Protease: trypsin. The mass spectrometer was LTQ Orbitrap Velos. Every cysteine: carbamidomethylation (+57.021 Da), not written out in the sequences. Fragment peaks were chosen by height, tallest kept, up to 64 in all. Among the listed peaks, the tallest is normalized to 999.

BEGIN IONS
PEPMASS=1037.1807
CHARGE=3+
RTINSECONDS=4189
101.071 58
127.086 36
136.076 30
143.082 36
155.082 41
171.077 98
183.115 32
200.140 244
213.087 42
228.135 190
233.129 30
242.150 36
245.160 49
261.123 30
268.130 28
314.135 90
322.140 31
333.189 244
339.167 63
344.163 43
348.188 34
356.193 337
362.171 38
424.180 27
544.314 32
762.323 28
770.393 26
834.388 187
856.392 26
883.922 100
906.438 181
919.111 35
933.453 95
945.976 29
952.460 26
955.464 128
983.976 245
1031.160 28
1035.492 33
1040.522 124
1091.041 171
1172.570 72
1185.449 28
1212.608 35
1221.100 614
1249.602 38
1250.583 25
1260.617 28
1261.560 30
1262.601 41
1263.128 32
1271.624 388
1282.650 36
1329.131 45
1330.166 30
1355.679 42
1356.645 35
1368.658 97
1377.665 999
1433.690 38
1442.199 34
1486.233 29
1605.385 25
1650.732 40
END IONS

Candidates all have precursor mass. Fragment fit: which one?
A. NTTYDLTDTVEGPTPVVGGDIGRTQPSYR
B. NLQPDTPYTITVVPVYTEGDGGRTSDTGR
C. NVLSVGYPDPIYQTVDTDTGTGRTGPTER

Option: B; peptide: NLQPDTPYTITVVPVYTEGDGGRTSDTGR. For the b and y ions, the match counts are 0 for A, 16 for B and 0 for C.

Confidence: secure, 99%
Matched peaks:
  101.071 imm(Q)
  136.076 imm(Y)
  200.140 a2
  213.087 internal-PD
  228.135 b2
  233.129 internal-PY-CO
  242.150 internal-LQ
  261.123 internal-PY
  268.130 y5++
  314.135 internal-PDT
  333.189 y3
  339.167 b3-NH3
  344.163 internal-TPY-H2O
  356.193 b3
  362.171 internal-TPY
  834.388 y16++
  883.922 y17++
  906.438 y9
  933.453 y18++
  983.976 y19++
  1040.522 y20++
  1091.041 y21++
  1172.570 y22++
  1221.100 y23++
  1271.624 y24++
  1329.131 y25++
  1368.658 y26-H2O++
  1377.665 y26++
  1650.732 y16-NH3